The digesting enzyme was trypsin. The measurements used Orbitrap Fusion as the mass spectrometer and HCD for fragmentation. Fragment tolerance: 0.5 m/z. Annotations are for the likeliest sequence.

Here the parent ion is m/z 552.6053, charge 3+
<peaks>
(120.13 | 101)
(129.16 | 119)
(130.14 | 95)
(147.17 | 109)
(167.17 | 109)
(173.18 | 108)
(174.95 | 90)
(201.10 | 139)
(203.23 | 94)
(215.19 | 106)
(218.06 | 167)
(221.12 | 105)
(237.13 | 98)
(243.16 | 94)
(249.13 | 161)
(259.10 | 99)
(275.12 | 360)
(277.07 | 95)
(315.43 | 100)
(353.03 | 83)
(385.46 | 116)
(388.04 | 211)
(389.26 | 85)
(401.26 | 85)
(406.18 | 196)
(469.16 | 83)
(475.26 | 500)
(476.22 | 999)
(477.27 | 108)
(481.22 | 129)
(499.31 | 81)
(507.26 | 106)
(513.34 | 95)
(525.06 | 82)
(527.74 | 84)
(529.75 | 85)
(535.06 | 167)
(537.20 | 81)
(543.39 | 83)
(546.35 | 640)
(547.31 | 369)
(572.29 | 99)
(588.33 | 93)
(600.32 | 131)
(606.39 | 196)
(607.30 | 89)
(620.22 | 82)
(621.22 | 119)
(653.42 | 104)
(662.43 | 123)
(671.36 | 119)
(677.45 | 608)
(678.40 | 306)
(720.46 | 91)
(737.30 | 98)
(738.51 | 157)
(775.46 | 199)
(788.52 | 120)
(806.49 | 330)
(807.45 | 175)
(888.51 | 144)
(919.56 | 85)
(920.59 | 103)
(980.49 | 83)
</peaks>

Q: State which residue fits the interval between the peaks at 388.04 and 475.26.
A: The residue mass of serine (S) is 87.03, which matches the gap of 87.22.

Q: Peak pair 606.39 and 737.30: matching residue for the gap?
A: Here the gap is 130.91, a match for methionine (M) with its residue mass of 131.04.

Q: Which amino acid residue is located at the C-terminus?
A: Lysine, K.

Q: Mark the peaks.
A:
y1 +K 147.17
y2 +A 218.06
y3 +G 275.12
y4 +L 388.04
y5 +S 475.26
y6 +A 546.35
y7 +M 677.45
y8 +E 806.49
y9 +L 919.56
b2 +VT 201.10
b5 +FEE 606.39
b6 +M 737.30
b5-H2O 588.33
a2 173.18
imm(F) 120.13
b5 iso1 607.30
y7 iso1 678.40
y8 iso1 807.45

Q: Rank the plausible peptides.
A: VTFEEMLEMASLGAK
Match probability: 0.99

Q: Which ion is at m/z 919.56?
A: m/z 919.56 is assigned as y9, that is, the last 9 residues (LEMASLGAK), charge 1+.

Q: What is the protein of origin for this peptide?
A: Aspartokinase (ask, A0A2N9AWV4), residues 196 to 210; the same sequence is also encoded elsewhere (other genes: 2).